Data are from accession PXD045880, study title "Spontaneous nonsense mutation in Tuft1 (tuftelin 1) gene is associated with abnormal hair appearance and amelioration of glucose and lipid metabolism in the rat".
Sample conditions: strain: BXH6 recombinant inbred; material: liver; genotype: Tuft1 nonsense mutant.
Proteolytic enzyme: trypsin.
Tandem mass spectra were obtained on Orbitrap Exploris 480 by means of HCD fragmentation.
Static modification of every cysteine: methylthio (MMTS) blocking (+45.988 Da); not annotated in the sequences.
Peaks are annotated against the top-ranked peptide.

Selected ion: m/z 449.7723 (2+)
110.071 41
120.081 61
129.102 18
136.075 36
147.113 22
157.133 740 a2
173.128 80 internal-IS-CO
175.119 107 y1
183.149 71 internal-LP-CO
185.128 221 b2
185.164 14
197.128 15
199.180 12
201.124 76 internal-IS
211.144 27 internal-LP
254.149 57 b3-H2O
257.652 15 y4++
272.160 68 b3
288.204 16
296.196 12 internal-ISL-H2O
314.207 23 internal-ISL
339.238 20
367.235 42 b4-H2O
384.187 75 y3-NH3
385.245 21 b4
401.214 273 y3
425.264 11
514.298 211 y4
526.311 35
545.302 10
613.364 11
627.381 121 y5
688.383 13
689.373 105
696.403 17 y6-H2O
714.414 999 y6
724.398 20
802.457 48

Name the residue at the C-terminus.
R, arginine.

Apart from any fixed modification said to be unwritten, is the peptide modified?
No, nothing to report.

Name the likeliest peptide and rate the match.
AISLLPER
Confidence: 99%
Other possibilities: none in contention

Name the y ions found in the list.
y1, y3, y4, y5 and y6.

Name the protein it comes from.
Tetratricopeptide repeat protein 36 (Ttc36, Q66H45), residues 74 to 81.

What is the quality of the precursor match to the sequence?
m/z calculated: 449.7715. Resulting error: +1.9 ppm.

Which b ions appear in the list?
b2, b3 and b4.